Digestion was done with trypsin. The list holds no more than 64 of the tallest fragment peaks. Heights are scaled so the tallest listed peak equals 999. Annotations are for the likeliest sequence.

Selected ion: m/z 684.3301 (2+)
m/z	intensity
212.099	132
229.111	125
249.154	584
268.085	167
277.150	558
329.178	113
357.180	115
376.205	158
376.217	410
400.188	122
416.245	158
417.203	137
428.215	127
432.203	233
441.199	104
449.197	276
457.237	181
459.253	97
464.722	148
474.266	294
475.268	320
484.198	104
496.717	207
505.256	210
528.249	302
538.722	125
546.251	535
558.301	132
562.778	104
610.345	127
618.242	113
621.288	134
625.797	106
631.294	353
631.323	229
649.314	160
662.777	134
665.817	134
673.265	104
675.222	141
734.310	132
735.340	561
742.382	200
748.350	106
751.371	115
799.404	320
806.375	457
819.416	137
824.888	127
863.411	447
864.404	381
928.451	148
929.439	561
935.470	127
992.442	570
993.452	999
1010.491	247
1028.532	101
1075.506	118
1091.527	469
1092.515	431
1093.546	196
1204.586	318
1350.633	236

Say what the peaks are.
249.154 is a2 | 277.150 is b2 | 376.217 is b3 | 432.203 is y8^2+ | 457.237 is y4-NH3 | 464.722 is y9-CH4SO^2+ | 474.266 is y4 | 496.717 is y9^2+ | 505.256 is b4 | 546.251 is y10^2+ | 621.288 is y5 | 735.340 is y6 | 742.382 is y7-CH4SO | 799.404 is y8-CH4SO | 806.375 is y7 | 863.411 is y8 | 992.442 is y9 | 1091.527 is y10 | 1092.515 is b10 | 1204.586 is y11

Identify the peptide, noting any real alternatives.
YIVEGANM(ox)PTTR
Chance of being right: 0.99

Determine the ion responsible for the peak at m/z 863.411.
Ion: y8. m/z: 863.411. Corresponds to the last 8 residues (GANMPTTR), charge 1+.